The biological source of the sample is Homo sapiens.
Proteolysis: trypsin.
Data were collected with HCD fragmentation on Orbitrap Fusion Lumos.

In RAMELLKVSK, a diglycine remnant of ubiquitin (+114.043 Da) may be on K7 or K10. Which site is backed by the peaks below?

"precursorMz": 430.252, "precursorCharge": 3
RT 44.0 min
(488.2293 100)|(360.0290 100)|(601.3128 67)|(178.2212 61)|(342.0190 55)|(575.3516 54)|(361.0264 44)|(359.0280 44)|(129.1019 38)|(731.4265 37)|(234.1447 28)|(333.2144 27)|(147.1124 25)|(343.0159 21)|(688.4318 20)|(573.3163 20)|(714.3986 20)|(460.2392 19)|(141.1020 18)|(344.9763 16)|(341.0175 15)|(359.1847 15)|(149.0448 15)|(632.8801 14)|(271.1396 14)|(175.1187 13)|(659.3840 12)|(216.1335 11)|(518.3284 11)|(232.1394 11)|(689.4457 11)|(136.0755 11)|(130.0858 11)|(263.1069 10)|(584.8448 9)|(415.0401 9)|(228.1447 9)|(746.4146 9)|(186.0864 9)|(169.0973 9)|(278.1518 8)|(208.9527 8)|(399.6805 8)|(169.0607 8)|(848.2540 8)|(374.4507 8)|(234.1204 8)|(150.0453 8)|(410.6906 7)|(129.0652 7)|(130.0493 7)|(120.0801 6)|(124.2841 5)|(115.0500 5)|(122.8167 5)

K7 bears the modification, and the peptide is RAMELLK[GG]VSK. A fit to y1 at 147.1124, y2 at 234.1447 and y3 at 333.2144 is obtained with K7 and not with K10.

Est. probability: 99%
Assignments: y1-H2O 129.1019 | y1-NH3 130.0858 | y1 147.1124 | y2-H2O 216.1335 | b2 228.1447 | y2 234.1447 | y3 333.2144 | b3 359.1847 | b4 488.2293 | a5 573.3163 | y4 575.3516 | b5 601.3128 | y5 688.4318 | b6 714.3986